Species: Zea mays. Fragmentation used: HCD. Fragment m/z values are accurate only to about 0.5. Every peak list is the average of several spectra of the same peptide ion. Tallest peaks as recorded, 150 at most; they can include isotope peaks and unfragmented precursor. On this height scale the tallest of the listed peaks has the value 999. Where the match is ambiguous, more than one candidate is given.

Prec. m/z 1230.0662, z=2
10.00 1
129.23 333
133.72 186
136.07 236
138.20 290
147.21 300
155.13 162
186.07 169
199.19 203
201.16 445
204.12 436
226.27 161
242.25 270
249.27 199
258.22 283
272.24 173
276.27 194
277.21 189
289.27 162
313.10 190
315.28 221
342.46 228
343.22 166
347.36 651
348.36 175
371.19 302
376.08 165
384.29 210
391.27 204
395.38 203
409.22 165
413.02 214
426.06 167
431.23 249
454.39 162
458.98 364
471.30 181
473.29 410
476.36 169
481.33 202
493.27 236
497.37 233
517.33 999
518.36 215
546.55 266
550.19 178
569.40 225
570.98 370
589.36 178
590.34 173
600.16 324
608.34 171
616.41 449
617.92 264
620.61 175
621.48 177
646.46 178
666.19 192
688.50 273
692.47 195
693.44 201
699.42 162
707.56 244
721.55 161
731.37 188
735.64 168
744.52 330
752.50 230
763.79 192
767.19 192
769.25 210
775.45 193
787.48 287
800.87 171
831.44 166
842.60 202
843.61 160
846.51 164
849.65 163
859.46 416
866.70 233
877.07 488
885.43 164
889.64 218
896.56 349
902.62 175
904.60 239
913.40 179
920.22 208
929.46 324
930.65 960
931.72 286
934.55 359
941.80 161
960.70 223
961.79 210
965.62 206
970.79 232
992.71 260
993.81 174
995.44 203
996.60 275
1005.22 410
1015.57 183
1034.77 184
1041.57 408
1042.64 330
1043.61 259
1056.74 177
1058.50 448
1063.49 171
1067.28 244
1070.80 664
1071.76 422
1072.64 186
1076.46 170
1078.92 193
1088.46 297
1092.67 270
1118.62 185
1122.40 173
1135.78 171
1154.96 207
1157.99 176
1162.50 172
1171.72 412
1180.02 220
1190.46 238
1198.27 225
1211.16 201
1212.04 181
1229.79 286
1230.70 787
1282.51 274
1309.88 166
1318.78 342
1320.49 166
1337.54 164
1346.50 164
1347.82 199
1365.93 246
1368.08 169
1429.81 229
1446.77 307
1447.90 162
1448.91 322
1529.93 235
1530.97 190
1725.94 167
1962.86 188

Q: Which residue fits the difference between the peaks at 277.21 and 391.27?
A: Observed difference: 114.06. Matching residue: asparagine (N). Residue mass: 114.04.

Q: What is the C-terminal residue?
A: Lysine (K)

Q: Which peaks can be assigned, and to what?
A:
y1: 147.21
y2: 276.27
y3: 347.36
y5: 517.33
y6: 616.41
y7: 744.52
y8: 859.46
y9: 930.65
y10: 1058.50
y11: 1171.72
y12: 1318.78
y13: 1446.77
b2: 277.21
b3: 391.27
y1-H2O: 129.23
y2-H2O: 258.22
y10-NH3: 1041.57
y13-NH3: 1429.81
b5-H2O: 589.36
b8-H2O: 995.44
a2: 249.27
y5 13C: 518.36
y9 13C: 931.72
y10-NH3 13C: 1042.64
y13 13C: 1447.90

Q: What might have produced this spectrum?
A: YLNSEC(cam)VM(ox)QM(ox)LQADQVGLAEK [99%]

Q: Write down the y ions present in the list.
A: y1, y2, y3, y5, y6, y7, y8, y9, y10, y11, y12 and y13.